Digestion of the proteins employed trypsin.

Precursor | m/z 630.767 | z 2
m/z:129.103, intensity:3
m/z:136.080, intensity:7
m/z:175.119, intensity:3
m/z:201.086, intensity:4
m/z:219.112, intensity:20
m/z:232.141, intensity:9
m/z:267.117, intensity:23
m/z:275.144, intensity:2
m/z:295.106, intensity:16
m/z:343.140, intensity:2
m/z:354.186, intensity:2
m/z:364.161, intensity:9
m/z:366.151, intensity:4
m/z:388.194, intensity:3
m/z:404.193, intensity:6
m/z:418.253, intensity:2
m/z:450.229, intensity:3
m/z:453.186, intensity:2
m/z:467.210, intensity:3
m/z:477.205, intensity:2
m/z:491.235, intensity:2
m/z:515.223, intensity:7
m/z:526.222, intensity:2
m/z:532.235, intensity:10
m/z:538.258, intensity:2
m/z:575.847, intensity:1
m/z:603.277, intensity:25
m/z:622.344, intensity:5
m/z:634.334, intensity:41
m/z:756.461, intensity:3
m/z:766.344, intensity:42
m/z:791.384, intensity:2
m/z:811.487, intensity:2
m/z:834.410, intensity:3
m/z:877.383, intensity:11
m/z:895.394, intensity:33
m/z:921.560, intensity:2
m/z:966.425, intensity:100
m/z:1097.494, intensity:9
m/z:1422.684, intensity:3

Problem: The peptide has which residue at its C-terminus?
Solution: R = arginine.

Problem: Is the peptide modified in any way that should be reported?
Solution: None to report.

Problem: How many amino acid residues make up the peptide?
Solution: 11 residues in total.

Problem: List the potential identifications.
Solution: YMAEYAQGDGR
Confidence: 99%
Could also be: none found

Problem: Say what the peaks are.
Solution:
| m/z | ion |
|---|---|
| 136.080 | a1 |
| 175.119 | y1 |
| 201.086 | internal AE |
| 232.141 | y2 |
| 267.117 | a2 |
| 295.106 | b2 |
| 366.151 | b3 |
| 404.193 | y4 |
| 515.223 | y5-17 |
| 532.235 | y5 |
| 603.277 | y6 |
| 766.344 | y7 |
| 877.383 | y8-18 |
| 895.394 | y8 |
| 966.425 | y9 |
| 1097.494 | y10 |

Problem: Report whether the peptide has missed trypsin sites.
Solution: None present.